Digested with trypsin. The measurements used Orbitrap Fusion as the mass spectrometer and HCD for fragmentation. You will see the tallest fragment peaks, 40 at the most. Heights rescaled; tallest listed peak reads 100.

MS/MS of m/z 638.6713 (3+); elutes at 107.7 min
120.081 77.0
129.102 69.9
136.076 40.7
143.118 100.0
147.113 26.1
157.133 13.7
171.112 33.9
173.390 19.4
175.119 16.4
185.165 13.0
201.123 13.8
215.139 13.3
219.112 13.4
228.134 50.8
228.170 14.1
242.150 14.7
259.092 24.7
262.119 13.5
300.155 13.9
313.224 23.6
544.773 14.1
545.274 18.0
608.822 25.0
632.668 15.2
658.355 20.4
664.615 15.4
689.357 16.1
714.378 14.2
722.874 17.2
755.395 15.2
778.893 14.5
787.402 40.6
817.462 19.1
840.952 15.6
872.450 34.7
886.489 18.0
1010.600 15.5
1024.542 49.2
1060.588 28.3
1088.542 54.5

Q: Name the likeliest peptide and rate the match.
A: GLGIEEVKPEQIM[+15.9949]EVAR
Certainty: 99%

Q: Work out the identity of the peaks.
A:
a2: 143.118
b2: 171.112
y1: 175.119
b3: 228.134
int. VK: 228.170
int. QI: 242.150
int. EE: 259.092
int. GIE: 300.155
y9^2: 544.773
y9^2 isotope: 545.274
y10^2: 608.822
p-H2O^3: 632.668
y11^2: 658.355
y12^2: 722.874
y13-CH4SO^2: 755.395
y13^2: 787.402
y15^2: 872.450
y9-CH4SO: 1024.542
y9: 1088.542

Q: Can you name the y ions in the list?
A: y1, y9, y10, y11, y12, y13 and y15.

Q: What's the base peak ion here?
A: The peak at m/z 143.118 is the ion a2, which here means the first 2 residues (GL), charge 1+, minus CO.

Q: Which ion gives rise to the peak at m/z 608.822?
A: At m/z 608.822 the ion is y10^2, which denotes the last 10 residues (KPEQIMEVAR), charge 2+.

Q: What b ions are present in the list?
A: b2 and b3.